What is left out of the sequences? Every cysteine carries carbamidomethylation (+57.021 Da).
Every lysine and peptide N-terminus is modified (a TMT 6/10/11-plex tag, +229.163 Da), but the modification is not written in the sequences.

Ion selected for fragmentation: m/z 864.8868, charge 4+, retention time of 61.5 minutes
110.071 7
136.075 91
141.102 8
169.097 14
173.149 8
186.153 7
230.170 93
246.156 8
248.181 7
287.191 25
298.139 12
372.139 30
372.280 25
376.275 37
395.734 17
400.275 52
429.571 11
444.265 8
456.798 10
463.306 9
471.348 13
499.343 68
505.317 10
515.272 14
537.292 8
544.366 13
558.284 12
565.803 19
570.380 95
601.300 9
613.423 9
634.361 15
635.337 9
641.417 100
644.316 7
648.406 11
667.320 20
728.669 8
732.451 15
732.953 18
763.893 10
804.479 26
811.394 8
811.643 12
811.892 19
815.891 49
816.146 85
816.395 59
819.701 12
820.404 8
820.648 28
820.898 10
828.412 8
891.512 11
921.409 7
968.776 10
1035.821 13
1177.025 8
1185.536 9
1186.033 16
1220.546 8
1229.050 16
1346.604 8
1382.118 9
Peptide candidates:
  GLVAAYSGES[Phospho]DS[Phospho]EEEQERGGPEREEK, likely
  GLVAAYS[Phospho]GES[Phospho]DSEEEQERGGPEREEK, long shot
  GLVAAYS[Phospho]GESDS[Phospho]EEEQERGGPEREEK, long shot
Species: Homo sapiens | Neutral mass: 3455.518 Da
Peak identities for the first candidate:
m/z 641.42: b5
m/z 570.38: b4
m/z 230.17: whole tag
m/z 136.08: immonium Y
m/z 499.34: b3
m/z 400.28: b2
m/z 376.28: y1
m/z 804.48: b6
m/z 372.28: a2
m/z 287.19: b1
m/z 565.80: y8^2
m/z 395.73: y4^2
m/z 634.36: y3
m/z 515.27: y11^3
m/z 471.35: a3
m/z 558.28: y12^3
m/z 891.51: b7
m/z 429.57: y9^3
m/z 505.32: y2
m/z 763.89: y11-17^2
m/z 635.34: y9-17^2
m/z 613.42: a5
m/z 601.30: y13^3
m/z 537.29: y7^2
m/z 828.41: y12-17^2
m/z 644.32: y14^3

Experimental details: The sample is from Homo sapiens. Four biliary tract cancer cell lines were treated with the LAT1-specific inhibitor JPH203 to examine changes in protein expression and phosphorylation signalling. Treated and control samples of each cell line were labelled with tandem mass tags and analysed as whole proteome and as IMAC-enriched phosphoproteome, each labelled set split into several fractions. Recorded for this sample: strain: HuCCT1; material: biliary tract cancer cells; extract: IMAC phosphopeptide enrichment. Digestion enzyme: trypsin. Run on Q Exactive.